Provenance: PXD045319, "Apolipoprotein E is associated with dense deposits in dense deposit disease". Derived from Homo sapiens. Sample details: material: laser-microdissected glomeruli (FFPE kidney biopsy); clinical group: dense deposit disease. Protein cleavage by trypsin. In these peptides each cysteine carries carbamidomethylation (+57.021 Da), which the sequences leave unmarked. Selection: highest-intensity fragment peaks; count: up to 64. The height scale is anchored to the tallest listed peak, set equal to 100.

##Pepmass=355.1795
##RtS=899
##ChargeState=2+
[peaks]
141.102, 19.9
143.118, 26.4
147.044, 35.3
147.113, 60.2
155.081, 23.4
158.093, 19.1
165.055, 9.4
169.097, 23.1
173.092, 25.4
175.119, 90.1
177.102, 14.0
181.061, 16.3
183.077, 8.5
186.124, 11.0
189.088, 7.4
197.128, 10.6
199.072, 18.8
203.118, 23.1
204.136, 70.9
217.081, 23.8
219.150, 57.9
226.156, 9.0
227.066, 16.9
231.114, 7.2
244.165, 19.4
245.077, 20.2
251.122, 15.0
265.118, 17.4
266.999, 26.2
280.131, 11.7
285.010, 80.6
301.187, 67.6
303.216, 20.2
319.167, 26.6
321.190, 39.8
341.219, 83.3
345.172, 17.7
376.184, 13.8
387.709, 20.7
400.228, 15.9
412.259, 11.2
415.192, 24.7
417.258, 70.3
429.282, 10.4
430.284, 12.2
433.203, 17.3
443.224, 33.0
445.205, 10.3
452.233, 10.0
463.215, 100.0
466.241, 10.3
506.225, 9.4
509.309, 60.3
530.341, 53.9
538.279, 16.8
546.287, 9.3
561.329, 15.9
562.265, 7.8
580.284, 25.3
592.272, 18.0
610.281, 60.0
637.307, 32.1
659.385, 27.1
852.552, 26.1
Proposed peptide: VFSGDGK [0.99]
PTMs: none; Elemental formula: C31H48N8O11; Calculated mass: 708.3443 Da; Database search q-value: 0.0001; Neutral mass: 708.344 Da; Order not shown by the fragments: none
Fragment annotation: 147.113 = y1; 204.136 = y2; 319.167 = y3; 376.184 = y4; 463.215 = y5; 610.281 = y6; 506.225 = b5; 186.124 = y2-H2O; 445.205 = y5-H2O; 592.272 = y6-H2O; 219.150 = a2